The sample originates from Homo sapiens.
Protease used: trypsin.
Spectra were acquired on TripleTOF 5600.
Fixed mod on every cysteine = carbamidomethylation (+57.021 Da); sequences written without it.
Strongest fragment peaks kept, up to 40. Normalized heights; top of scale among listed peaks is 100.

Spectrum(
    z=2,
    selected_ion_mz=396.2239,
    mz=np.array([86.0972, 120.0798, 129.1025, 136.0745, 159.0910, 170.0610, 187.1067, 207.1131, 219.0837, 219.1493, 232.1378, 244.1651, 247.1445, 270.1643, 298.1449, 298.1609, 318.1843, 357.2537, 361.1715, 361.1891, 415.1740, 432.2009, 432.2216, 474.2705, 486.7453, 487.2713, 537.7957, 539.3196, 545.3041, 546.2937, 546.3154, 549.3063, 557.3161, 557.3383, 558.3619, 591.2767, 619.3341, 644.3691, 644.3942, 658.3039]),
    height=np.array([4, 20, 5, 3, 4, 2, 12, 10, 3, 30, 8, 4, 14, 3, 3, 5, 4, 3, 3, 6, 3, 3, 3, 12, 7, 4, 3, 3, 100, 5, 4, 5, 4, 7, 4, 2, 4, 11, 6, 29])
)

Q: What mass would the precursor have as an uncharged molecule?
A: 790.433 Da = 2 × (m/z − 1.00728).

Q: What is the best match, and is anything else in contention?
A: FVALEGR
ID confidence: 99%

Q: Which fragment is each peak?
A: 545.3041 y5 | 219.1493 a2 | 120.0798 immonium F | 247.1445 b2 | 474.2705 y4 | 644.3691 y6 | 232.1378 y2 | 361.1891 y3 | 318.1843 b3 | 86.0972 immonium L/I